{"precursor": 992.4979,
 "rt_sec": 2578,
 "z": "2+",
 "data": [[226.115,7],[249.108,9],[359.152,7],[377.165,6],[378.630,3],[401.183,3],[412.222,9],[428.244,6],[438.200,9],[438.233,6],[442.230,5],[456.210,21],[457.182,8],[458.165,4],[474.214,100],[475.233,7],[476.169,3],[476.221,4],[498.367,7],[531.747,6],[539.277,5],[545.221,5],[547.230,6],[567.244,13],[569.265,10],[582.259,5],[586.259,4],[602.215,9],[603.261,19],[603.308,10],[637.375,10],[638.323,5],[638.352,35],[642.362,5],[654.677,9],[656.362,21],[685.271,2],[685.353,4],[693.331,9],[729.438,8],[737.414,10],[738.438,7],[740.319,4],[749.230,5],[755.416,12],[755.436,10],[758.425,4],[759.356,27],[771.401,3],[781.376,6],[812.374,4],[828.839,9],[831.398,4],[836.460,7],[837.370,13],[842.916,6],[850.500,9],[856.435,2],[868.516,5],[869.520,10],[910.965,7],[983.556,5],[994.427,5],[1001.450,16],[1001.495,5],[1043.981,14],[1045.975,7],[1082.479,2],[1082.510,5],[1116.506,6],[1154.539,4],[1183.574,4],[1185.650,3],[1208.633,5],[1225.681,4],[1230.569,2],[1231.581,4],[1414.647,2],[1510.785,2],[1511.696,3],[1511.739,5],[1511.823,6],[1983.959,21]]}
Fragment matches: {"249.108": "y2", "359.152": "y3-H2O", "377.165": "y3", "438.233": "b5-H2O", "456.210": "y4-H2O", "474.214": "y4", "603.261": "y5", "638.352": "b7-H2O", "656.362": "b7", "737.414": "b8-H2O", "755.436": "b8", "759.356": "y7", "812.374": "y8-H2O", "850.500": "b9-H2O", "868.516": "b9", "983.556": "b10", "1001.450": "y10", "1208.633": "b13-NH3", "1510.785": "b16", "1511.739": "y15-NH3"}
Interpretation: VLDGAVTVLDGNAGVEPQTE
Certainty: good
Modified residues: none | Elemental formula: C84H138N22O33 | Intensity explained: 45% | Backbone bonds with an ion: 9 of 19 | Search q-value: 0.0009 | Source protein: Elongation factor G (fusA, B8H414) | Protein positions: 98-117 | Taxon: Caulobacter vibrioides | Observed mass: 1982.981 Da | Order taken from the database: V1-T7, G11-A13, G14-V15, T19-E20

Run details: The analysed material came from Caulobacter vibrioides NA1000. Sample details: strain: NA1000; medium: PYE. Enzymatic digestion was performed using trypsin. The mass spectrometer used for acquisition was timsTOF Pro.